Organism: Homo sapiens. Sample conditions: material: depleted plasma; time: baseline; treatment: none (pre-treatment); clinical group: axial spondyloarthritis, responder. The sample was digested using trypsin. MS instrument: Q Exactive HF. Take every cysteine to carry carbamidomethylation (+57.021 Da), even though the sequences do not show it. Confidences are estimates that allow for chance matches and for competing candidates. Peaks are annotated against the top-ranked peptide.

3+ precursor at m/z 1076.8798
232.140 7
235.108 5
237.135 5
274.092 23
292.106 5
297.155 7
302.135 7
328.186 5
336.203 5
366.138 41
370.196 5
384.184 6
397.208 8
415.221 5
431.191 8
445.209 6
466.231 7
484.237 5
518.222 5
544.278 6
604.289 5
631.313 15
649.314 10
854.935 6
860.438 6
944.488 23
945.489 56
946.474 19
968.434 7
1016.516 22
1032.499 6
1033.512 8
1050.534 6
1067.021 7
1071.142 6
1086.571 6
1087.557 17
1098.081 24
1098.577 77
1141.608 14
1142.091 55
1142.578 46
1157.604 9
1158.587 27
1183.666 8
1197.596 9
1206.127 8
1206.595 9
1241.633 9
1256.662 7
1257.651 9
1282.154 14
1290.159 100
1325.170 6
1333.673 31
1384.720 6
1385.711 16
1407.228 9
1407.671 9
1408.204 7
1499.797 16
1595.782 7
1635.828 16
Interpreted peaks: 945.489 -> y8, 1016.516 -> y9, 1087.557 -> y10, 544.278 -> y10++, 1158.587 -> y11, 1257.651 -> y12, 1385.711 -> y13, 1098.577 -> y21++, 1206.127 -> y23++, 1241.633 -> y24++, 1290.159 -> y25++, 1333.673 -> y26++, 1407.228 -> y27++, 328.186 -> b3, 415.221 -> b4, 649.314 -> b6, 1032.499 -> b10, 1142.091 -> b23++, 1197.596 -> y23-NH3++, 1325.170 -> y26-NH3++, 397.208 -> b4-H2O, 631.313 -> b6-H2O, 235.108 -> internal-SF, 297.155 -> internal-PAQ, 384.184 -> internal-SPAQ
Plausible peptides:
- VDLSFSPAQSPPASHAHLQVAAAPQ(deam)SLCALR via the M+1 peak | 90%
Molecular formula: C141H223N41O44S; Intensity explained: 55%; Bond coverage: 13 of 30; Species: Homo sapiens; Neutral mass: 3227.618 Da (M+1 peak)